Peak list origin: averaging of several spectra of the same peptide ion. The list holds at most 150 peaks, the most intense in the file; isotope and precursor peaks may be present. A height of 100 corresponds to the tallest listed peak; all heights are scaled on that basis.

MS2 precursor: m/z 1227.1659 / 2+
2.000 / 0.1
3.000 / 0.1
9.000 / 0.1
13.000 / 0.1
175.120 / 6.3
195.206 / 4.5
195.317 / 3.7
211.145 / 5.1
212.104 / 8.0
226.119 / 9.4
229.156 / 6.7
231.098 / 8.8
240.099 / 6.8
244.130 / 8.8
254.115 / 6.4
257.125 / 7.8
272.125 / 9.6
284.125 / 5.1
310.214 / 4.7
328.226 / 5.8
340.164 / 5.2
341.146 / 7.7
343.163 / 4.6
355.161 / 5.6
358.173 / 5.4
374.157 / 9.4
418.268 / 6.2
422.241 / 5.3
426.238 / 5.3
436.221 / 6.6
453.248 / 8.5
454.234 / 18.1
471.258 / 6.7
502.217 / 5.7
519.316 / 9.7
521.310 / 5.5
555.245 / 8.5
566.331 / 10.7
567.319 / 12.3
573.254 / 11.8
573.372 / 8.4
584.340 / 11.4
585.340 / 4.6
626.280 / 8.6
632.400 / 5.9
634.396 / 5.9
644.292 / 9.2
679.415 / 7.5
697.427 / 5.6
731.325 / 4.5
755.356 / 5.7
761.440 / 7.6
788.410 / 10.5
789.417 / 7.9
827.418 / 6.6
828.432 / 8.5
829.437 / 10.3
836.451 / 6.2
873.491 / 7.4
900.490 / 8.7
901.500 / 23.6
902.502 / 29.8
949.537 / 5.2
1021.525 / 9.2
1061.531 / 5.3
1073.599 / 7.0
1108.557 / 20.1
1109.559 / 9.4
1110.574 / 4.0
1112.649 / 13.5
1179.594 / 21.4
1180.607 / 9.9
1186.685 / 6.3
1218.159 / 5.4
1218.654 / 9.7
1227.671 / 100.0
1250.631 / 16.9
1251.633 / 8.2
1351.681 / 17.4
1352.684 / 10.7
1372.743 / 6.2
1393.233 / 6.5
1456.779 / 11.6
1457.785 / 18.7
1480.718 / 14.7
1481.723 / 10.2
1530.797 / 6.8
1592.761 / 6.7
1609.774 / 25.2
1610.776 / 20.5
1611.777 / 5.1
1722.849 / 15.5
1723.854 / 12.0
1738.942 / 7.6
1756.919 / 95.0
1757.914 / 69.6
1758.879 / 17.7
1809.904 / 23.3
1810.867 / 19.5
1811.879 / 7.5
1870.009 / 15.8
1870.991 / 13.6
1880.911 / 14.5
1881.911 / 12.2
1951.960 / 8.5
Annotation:
175.120	y1
240.099	b2-NH3
257.125	b2
310.214	internal TLL-H2O
328.226	internal TLL
340.164	b3-H2O
341.146	b3-NH3
358.173	b3
453.248	b4-H2O
454.234	b4-NH3
471.258	b4
566.331	b5-H2O
567.319	b5-NH3
573.372	y5
584.340	b5
585.340	b5 iso1
679.415	b6-H2O
697.427	b6
873.491	y8
1073.599	y10
1186.685	y11
1218.159	prec-H2O++
1218.654	prec-NH3++
1250.631	b12-NH3
1251.633	b12-NH3 iso1
1372.743	y13
1530.797	y15
1756.919	y17
1757.914	y17 iso1
1870.009	y18
1870.991	y18 iso1
Candidate: QQTLLLPESAADITVQGDATLLR
Estimated probability: 0.99
Alternative assignments: none found
PTMs: none; Matched intensity: 34%; Protein: Sensor protein BasS (basS, P30844); Residues: 233-255; Species: Escherichia coli

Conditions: The sample derives from Escherichia coli. How were the ions fragmented? By HCD.